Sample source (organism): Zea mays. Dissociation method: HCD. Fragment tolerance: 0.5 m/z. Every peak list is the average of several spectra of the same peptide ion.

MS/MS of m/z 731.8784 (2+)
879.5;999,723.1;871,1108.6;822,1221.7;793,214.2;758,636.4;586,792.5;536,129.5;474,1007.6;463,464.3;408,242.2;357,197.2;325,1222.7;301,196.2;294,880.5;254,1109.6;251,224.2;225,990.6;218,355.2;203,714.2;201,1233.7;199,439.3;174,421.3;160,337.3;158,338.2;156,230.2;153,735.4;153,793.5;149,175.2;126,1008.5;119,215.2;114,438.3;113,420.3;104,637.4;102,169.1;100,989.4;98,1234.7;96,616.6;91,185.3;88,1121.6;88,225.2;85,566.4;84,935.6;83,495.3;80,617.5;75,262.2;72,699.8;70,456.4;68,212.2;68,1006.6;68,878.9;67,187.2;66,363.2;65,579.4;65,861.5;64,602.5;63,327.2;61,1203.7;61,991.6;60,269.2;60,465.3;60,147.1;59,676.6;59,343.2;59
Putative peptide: QILTQSGVGDTTSR
Certainty: secure
Alternatives: n/a
Matched intensity: 74% | Order taken from the database: Q1-I2
Peaks accounted for: [(175.2, "y1"), (214.2, "a2"), (224.2, "b2-H2O"), (242.2, "b2"), (262.2, "y2"), (327.2, "a3"), (337.3, "b3-H2O"), (355.2, "b3"), (363.2, "y3"), (438.3, "b4-H2O"), (439.3, "b4-NH3"), (456.4, "b4"), (464.3, "y4"), (465.3, "y4 13C"), (495.3, "y10-H2O 2+"), (566.4, "b5-H2O"), (579.4, "y5"), (602.5, "y12-H2O 2+"), (636.4, "y6"), (637.4, "y6 13C"), (723.1, "parent-H2O 2+"), (735.4, "y7"), (792.5, "y8"), (793.5, "y8 13C"), (861.5, "y9-H2O"), (879.5, "y9"), (880.5, "y9 13C"), (989.4, "y10-H2O"), (990.6, "y10-NH3"), (991.6, "y10-NH3 13C"), (1007.6, "y10"), (1008.5, "y10 13C"), (1108.6, "y11"), (1109.6, "y11 13C"), (1203.7, "y12-H2O"), (1221.7, "y12"), (1222.7, "y12 13C")]